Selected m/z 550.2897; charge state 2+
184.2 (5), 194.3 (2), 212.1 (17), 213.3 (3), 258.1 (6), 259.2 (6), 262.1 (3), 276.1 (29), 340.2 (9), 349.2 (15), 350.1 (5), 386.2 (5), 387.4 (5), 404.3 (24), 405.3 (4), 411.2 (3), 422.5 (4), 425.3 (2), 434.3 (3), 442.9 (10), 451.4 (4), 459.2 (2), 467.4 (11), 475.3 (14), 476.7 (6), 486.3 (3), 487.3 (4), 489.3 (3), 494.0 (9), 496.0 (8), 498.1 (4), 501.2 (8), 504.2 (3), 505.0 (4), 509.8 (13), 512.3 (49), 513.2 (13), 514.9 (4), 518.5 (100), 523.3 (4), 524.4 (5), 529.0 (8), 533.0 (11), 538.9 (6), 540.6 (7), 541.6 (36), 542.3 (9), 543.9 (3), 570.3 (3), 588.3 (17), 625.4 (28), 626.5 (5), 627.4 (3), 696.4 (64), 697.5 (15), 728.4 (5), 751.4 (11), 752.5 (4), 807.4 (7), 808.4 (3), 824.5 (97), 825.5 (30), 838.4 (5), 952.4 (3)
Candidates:
1. M(ox)KQALYSSR	75%
2. M(ox)KQAIYSSR	20%
The I/L forms fit the peaks equally well.
Fragment matches, taking the likeliest candidate:
184.2 5 unknown
194.3 2 unknown
212.1 17 unknown
213.3 3 unknown
258.1 6 b2-H2O+
259.2 6 b2-NH3+
262.1 3 y2+
276.1 29 b2+
340.2 9 unknown
349.2 15 y3+
350.1 5 y3+ M+1
386.2 5 b3-H2O+
387.4 5 unknown
404.3 24 b3+
405.3 4 b3+ M+1
411.2 3 unknown
422.5 4 unknown
425.3 2 unknown
434.3 3 unknown
442.9 10 unknown
451.4 4 unknown
459.2 2 unknown
467.4 11 unknown
475.3 14 b4+
476.7 6 unknown
486.3 3 unknown
487.3 4 unknown
489.3 3 unknown
494.0 9 unknown
496.0 8 unknown
498.1 4 unknown
501.2 8 unknown
504.2 3 unknown
505.0 4 unknown
509.8 13 unknown
512.3 49 y4+
513.2 13 y4+ M+1
514.9 4 unknown
518.5 100 unknown
523.3 4 unknown
524.4 5 unknown
529.0 8 unknown
533.0 11 unknown
538.9 6 unknown
540.6 7 unknown
541.6 36 prec-H2O++
542.3 9 unknown
543.9 3 unknown
570.3 3 b5-H2O+
588.3 17 b5+
625.4 28 y5+
626.5 5 y5+ M+1
627.4 3 unknown
696.4 64 y6+
697.5 15 y6+ M+1
728.4 5 unknown
751.4 11 b6+
752.5 4 b6+ M+1
807.4 7 y7-NH3+
808.4 3 y7-NH3+ M+1
824.5 97 y7+
825.5 30 y7+ M+1
838.4 5 b7+
952.4 3 unknown

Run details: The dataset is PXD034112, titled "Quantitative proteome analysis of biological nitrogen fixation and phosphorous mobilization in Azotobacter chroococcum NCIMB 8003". The sample: organism: Azotobacter chroococcum; strain: NCIMB 8003; material: cells. The protease here was trypsin. For these measurements the instrument was Orbitrap Fusion and fragmentation was done by CID. Expect fragment mass errors of up to 0.5 m/z.